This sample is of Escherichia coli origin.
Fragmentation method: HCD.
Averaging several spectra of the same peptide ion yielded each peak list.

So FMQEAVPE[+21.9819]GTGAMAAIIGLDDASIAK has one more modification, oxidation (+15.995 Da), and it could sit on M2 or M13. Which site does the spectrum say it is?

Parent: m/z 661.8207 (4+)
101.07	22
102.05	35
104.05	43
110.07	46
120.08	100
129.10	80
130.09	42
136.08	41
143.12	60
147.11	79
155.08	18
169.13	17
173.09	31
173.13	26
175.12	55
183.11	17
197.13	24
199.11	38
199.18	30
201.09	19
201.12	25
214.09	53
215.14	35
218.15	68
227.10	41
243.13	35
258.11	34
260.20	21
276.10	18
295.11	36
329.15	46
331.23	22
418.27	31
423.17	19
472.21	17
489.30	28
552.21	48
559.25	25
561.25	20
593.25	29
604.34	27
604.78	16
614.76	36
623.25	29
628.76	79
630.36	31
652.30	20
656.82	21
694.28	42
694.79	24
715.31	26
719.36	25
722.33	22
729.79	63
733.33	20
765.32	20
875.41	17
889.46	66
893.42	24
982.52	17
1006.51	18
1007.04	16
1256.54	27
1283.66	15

The position is M2, as in FM[+15.9949]QEAVPE[+21.9819]GTGAMAAIIGLDDASIAK. The ions b2 at 295.11, b4 at 552.21 and b5 at 623.25 fit M2 and not M13.

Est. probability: 0.99
Annotated peaks: imm Q 101.07, imm E 102.05, imm M 104.05, imm F 120.08, y1-H2O 129.10, y1-NH3 130.09, y1 147.11, y2-NH3 201.12, y2 218.15, b2 295.11, int. QEA 329.15, y3 331.23, y4 418.27, b3 423.17, y5 489.30, b4 552.21, b5-CH4SO 559.25, y6 604.34, b5 623.25, y7 719.36, b6 722.33, y9 889.46, b12 1256.54